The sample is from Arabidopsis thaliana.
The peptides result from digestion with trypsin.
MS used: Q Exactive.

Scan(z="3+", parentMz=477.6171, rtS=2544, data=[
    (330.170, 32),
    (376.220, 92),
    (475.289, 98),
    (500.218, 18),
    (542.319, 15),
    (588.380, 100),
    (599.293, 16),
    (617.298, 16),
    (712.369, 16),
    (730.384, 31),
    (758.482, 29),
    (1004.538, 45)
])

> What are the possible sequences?
VITLDMGLLVAGTK, very high

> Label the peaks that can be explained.
588.380: y6, 475.289: y5, 376.220: y4, 1004.538: y10, 330.170: internal TLD, 730.384: b7, 758.482: y8, 712.369: b7-H2O, 542.319: b5

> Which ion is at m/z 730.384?
The ion at m/z 730.384 is b7, corresponding to the first 7 residues (VITLDMG), charge 1+.

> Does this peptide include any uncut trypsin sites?
None present.

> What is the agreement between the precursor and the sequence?
The error is +5.6 ppm, given a calculated m/z of 477.6144.

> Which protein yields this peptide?
Chaperone protein ClpC1, chloroplastic (CLPC1, Q9FI56), residues 333 to 346 (shared; other genes: 6).